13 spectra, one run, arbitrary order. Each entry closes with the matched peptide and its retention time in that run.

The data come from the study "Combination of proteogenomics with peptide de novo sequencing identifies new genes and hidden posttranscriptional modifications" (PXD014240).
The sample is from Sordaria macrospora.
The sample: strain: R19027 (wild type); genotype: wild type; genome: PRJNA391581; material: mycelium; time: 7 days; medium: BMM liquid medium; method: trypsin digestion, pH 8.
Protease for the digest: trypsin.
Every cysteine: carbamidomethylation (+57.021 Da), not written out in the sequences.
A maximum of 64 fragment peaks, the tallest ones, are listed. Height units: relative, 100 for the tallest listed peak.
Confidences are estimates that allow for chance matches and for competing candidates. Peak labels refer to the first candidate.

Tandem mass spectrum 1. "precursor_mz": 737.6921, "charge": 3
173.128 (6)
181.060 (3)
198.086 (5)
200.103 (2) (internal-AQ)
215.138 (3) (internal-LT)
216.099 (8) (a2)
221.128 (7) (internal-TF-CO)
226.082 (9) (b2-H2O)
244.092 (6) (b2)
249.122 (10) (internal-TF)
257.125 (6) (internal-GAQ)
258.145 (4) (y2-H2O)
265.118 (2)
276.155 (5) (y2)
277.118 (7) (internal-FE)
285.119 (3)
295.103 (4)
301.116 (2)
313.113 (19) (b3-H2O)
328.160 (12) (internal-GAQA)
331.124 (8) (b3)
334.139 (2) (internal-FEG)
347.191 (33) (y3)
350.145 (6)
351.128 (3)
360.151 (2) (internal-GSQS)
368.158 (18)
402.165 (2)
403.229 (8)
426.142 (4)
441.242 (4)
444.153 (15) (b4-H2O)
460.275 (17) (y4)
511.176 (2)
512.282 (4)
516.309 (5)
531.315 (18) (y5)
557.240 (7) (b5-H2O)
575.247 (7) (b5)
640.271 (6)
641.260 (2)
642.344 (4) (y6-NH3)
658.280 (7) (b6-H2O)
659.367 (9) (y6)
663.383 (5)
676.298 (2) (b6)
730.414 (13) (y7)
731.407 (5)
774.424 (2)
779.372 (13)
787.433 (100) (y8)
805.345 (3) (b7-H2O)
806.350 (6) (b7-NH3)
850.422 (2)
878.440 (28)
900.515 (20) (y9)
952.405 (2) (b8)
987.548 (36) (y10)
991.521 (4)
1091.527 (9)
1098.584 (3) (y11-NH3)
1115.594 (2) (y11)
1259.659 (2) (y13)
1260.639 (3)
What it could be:
1. ENSMLTFEGSQSLGAQAIAEK	very high
Likely co-fragmented peptide: LGEHNIDVLEGNEQFINAAK, 3+, precursor 737.71. Ions: y4 403.229, y5 516.309, y6 663.383, b7 779.372, b8 878.440, b9 991.521
tR = 64.0 min

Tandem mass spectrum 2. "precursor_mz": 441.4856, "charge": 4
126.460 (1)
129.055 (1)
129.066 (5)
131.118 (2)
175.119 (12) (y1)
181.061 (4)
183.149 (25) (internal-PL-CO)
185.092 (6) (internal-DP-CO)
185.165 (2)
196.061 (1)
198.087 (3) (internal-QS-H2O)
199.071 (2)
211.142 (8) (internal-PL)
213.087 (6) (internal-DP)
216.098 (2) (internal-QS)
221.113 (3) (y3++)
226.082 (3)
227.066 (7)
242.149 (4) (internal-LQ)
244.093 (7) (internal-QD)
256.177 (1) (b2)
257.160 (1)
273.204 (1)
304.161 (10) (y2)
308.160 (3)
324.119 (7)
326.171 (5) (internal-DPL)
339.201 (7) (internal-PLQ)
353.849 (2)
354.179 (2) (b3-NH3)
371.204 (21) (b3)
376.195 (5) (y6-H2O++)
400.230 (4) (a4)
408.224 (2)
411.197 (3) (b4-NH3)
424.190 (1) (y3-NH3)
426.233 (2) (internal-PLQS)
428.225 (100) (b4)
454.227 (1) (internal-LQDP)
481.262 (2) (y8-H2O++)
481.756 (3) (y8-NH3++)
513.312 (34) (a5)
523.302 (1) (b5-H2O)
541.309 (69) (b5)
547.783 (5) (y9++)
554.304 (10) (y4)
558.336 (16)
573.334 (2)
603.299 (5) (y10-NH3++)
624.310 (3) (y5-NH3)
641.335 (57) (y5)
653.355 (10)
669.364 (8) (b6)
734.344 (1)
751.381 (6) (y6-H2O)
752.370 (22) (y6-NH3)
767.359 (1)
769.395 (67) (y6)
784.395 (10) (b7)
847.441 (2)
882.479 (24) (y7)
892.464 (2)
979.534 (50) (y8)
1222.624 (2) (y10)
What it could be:
1. RVDGLQDPLQSIHER	very high
tR = 37.0 min

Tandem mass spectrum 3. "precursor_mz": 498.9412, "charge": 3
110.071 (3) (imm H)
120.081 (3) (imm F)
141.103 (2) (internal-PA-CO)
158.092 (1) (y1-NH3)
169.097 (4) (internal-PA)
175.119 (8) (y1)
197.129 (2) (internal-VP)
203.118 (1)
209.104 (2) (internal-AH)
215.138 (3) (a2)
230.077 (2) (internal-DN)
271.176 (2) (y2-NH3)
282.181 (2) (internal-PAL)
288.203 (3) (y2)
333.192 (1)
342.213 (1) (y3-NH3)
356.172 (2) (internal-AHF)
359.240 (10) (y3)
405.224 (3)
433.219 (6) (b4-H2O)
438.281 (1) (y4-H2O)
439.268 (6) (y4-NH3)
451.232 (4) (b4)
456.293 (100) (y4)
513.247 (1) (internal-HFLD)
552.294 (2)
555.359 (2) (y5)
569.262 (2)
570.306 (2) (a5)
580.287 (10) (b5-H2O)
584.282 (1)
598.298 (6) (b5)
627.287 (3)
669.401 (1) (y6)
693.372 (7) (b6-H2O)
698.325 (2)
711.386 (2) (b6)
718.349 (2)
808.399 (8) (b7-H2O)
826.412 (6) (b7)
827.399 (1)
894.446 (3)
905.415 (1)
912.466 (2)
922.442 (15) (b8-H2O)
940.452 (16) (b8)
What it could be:
1. EIAHFLDNVPALR	very high
tR = 61.4 min

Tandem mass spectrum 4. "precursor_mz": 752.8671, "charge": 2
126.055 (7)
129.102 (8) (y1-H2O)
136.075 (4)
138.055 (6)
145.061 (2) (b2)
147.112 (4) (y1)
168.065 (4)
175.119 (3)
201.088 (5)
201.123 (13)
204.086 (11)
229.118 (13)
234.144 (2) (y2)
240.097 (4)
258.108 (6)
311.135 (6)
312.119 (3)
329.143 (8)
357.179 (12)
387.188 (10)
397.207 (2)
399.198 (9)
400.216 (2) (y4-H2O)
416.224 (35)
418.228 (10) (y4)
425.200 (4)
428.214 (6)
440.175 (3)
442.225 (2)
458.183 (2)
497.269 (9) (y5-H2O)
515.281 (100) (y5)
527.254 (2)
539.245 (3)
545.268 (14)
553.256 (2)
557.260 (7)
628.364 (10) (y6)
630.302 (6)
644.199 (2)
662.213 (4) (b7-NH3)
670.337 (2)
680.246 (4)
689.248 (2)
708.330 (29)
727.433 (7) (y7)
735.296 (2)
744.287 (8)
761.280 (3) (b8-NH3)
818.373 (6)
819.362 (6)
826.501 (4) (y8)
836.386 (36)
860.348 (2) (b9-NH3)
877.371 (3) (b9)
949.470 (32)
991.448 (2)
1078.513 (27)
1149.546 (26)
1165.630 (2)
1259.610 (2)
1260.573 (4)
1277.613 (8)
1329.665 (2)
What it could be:
1. SGEGSNM(ox)VVIPPSSK	very high
Likely co-fragmented peptide: VEQAEIQYEPSGR, 2+, precursor 753.36. Ions: y1 175.119, b2 229.118, b3 357.179, y4 416.224, b4 428.214, y5 545.268, b6 670.337, y6 708.330, y7 836.386, y8 949.470, y9 1078.513, y10 1149.546, y11 1277.613
tR = 28.4 min

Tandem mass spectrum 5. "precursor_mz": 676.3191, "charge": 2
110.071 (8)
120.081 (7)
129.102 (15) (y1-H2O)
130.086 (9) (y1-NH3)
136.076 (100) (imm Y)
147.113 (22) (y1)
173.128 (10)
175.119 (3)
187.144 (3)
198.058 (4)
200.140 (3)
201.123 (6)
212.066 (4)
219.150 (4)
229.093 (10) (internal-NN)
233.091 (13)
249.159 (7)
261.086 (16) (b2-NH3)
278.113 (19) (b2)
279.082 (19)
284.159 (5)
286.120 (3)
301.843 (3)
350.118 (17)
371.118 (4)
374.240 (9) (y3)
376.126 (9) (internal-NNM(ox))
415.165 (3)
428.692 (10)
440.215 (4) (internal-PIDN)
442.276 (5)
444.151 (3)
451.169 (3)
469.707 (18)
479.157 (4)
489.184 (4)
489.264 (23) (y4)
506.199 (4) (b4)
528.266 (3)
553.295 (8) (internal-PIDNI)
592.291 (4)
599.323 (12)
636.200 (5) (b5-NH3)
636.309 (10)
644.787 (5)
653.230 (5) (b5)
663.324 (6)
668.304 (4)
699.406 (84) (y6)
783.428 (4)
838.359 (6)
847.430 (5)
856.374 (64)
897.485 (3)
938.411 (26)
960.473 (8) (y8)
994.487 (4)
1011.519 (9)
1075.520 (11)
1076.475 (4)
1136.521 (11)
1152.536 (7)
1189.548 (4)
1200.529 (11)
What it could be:
1. YNNNM(ox)PIDNIK	very high
tR = 24.4 min

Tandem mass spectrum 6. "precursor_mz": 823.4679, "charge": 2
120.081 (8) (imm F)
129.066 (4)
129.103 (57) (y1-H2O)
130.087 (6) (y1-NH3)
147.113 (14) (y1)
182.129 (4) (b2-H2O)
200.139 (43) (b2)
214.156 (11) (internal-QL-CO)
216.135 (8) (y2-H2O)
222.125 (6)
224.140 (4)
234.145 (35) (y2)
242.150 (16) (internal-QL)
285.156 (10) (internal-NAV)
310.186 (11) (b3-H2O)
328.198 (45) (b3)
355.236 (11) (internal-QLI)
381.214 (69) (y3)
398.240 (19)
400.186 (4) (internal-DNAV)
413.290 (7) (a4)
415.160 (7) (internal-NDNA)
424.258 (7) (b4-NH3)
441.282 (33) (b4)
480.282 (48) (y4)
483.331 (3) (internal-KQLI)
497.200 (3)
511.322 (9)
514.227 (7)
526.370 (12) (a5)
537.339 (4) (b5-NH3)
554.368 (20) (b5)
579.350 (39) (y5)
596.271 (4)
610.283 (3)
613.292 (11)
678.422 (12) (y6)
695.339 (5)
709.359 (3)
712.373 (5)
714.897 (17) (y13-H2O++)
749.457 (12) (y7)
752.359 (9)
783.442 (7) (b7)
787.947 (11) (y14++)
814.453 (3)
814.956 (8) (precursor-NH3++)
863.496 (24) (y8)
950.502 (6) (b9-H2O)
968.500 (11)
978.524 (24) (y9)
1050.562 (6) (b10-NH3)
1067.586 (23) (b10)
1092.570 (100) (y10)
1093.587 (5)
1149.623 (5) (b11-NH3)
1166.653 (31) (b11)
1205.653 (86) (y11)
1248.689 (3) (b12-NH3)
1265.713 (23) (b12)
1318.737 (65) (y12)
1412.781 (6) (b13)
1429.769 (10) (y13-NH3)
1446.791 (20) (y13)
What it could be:
1. AKQLINDNAVVVFSK	very high
tR = 44.7 min

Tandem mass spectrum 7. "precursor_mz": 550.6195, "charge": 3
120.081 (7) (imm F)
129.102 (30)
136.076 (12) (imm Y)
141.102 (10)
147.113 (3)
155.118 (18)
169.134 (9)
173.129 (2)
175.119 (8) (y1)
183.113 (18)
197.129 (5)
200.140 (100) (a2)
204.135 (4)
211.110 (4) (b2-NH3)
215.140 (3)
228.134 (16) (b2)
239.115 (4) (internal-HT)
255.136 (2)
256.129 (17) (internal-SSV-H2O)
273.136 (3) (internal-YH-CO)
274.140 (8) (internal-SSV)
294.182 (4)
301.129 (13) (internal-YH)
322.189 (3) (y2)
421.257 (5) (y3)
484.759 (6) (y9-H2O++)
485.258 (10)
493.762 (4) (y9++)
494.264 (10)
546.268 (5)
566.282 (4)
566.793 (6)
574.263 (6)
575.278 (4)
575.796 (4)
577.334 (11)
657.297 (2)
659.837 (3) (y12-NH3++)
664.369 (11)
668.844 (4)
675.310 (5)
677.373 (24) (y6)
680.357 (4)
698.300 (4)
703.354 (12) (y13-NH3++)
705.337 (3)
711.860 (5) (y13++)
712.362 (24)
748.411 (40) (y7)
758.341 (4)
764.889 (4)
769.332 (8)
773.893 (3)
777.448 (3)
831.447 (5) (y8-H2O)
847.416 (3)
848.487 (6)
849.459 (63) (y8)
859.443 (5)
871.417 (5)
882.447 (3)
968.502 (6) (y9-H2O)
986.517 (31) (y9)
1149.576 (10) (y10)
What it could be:
1. NISSVYHTAGAQVFR	very high
tR = 37.4 min

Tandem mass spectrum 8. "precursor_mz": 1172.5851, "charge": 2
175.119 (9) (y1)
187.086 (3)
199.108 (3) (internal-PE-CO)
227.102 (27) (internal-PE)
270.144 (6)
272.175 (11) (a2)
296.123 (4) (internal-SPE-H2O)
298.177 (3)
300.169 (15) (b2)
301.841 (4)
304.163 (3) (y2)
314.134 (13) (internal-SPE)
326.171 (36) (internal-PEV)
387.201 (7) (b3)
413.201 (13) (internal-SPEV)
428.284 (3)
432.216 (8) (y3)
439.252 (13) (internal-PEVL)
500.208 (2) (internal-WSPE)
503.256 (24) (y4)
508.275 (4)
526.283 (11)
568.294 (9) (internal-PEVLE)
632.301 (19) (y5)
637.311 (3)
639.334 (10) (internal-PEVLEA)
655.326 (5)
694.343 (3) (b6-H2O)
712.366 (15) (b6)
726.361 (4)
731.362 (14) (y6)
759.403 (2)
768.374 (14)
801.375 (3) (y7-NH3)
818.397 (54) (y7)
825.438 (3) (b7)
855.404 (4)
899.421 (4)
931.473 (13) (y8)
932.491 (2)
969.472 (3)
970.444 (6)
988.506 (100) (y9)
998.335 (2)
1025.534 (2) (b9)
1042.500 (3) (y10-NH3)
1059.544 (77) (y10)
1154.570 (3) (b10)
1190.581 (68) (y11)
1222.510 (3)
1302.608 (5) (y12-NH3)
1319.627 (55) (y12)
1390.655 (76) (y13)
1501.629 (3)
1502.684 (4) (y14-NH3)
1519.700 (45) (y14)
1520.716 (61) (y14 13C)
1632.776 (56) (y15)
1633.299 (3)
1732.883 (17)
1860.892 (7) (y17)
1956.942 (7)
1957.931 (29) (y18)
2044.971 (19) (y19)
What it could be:
1. IWSPEVLEAEMAGLSVEAQER	high
tR = 96.4 min

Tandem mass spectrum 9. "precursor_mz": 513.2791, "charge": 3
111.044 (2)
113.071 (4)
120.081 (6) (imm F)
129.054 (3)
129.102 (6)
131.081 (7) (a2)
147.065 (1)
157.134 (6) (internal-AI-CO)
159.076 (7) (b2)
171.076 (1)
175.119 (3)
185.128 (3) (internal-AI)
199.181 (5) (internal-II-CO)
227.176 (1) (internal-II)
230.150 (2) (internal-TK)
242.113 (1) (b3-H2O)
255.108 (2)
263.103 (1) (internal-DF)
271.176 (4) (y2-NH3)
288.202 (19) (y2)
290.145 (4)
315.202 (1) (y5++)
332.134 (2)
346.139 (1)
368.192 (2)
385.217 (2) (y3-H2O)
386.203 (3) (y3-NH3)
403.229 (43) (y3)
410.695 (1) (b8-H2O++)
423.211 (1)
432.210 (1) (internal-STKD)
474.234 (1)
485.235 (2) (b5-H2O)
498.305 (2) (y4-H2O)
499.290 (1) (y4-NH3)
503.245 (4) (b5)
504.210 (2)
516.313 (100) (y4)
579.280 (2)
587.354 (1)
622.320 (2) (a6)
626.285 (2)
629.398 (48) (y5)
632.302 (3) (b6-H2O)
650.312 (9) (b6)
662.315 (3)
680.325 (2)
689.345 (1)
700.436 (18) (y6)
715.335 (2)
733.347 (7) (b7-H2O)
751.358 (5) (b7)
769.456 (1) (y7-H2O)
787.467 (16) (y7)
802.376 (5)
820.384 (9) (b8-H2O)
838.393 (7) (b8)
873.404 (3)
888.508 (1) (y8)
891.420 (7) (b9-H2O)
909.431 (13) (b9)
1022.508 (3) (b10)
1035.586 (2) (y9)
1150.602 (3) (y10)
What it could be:
1. ASTKDFTSAIIDRL	very high
tR = 61.3 min

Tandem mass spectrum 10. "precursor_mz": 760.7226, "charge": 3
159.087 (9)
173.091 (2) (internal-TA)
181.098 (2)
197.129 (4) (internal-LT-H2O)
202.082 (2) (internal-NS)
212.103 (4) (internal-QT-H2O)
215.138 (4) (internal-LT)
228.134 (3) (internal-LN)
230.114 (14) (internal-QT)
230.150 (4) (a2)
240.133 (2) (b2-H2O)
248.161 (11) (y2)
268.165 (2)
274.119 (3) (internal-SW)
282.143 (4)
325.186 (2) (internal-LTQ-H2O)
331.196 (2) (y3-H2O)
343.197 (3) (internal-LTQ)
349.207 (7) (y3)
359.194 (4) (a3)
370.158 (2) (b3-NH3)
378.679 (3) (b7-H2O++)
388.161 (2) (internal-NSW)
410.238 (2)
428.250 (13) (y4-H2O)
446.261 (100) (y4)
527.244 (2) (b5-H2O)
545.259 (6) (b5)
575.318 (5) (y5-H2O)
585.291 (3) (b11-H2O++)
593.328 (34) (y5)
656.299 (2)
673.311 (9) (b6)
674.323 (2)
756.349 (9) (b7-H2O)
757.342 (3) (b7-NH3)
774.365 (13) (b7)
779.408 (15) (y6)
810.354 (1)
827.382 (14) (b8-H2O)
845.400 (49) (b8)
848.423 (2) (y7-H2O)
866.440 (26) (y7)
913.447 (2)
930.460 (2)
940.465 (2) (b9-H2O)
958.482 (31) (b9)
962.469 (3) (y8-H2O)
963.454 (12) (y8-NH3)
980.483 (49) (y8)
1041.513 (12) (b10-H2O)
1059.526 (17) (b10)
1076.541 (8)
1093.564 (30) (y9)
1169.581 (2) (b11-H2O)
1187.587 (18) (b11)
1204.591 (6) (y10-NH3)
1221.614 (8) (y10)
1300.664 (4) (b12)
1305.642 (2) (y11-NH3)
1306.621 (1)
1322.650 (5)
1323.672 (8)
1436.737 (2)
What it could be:
1. KEESAQTALTQLNSWFPTTK	very high
tR = 68.0 min

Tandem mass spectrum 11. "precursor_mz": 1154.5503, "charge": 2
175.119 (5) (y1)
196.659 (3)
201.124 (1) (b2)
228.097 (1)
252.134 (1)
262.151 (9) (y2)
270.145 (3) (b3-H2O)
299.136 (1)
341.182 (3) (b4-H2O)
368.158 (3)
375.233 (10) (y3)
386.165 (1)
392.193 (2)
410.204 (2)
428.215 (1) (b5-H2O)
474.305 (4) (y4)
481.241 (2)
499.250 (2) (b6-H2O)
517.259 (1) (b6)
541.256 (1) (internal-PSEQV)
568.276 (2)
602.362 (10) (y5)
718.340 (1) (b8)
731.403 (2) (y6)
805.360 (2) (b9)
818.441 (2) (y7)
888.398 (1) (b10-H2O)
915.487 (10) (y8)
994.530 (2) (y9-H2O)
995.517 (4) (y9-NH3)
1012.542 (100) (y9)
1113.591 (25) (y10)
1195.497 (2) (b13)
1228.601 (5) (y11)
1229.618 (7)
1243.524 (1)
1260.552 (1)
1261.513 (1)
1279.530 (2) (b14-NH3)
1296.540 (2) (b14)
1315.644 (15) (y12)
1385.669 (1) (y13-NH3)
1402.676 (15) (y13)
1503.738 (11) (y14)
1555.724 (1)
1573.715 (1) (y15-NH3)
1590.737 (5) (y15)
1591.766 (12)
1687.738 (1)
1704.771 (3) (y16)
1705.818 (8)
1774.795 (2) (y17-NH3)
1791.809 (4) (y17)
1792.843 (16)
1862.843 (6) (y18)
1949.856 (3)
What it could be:
1. LSSASASNSTSSDTPPSEQVLSR	very high
tR = 33.6 min

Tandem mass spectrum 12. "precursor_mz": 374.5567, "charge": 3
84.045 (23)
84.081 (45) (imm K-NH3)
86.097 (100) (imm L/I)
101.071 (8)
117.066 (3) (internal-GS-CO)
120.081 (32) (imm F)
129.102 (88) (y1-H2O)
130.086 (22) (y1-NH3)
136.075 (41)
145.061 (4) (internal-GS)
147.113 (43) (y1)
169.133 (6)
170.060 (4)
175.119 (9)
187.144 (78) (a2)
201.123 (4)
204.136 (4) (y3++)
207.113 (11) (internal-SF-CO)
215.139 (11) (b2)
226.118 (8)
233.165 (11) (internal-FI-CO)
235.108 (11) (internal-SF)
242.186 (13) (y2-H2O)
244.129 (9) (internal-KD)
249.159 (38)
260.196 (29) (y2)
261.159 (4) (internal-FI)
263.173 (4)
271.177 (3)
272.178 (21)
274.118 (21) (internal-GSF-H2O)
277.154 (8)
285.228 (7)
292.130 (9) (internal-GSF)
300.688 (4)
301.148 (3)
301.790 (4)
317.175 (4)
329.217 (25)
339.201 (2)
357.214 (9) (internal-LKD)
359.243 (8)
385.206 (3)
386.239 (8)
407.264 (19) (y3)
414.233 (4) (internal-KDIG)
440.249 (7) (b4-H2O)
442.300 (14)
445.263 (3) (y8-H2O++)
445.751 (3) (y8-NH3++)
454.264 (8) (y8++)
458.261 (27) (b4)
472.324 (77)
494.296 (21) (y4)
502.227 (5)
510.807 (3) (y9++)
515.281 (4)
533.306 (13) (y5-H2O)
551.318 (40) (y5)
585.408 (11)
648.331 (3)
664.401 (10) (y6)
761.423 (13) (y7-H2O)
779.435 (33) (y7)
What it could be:
1. TLKDIGSFIK	very high
tR = 42.0 min

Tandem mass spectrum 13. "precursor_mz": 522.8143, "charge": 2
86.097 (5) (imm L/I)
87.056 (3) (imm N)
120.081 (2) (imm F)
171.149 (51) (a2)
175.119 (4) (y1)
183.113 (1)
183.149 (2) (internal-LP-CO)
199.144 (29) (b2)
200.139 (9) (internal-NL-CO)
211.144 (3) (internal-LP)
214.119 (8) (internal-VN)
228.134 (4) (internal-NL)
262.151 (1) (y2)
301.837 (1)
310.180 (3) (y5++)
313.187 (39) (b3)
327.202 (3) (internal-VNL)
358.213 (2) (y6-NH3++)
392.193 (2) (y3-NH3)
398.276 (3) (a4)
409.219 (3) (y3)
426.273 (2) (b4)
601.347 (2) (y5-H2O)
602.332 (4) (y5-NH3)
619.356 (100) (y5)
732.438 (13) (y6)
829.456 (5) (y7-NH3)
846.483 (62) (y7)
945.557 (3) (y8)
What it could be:
1. VVNLPLFSR	very high
tR = 62.7 min